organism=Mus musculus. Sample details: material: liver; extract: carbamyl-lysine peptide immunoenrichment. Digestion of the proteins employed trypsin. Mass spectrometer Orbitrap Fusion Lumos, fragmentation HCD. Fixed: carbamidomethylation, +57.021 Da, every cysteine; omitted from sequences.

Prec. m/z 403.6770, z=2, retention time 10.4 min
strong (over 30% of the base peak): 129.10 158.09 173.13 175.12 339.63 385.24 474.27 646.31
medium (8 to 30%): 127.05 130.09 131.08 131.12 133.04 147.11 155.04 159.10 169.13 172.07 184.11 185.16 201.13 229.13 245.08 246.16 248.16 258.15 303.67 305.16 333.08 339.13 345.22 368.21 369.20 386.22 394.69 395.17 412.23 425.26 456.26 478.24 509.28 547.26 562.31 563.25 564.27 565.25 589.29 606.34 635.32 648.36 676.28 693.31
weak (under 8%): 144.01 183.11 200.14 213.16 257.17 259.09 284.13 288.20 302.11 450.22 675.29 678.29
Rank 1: CGDEVAR
Confidence: 0.99
Molecular formula: C30H51N11O13S
Error: +0.7 ppm
Intensity explained: 30%
Source protein: Phosphorylase b kinase regulatory subunit alpha, skeletal muscle isoform (Phka1, P18826)
Location: 657-663
Protein's organism: Mus musculus
Neutral mass: 805.339 Da
Order not fixed by the main ion series: none
Peaks accounted for: a1 (133.04); y1-NH3 (158.09); y1 (175.12); y2-NH3 (229.13); y2 (246.16); b3 (333.08); y3 (345.22); p-NH3^2 (395.17); y4-H2O (456.26); y4 (474.27); y5 (589.29); y6 (646.31)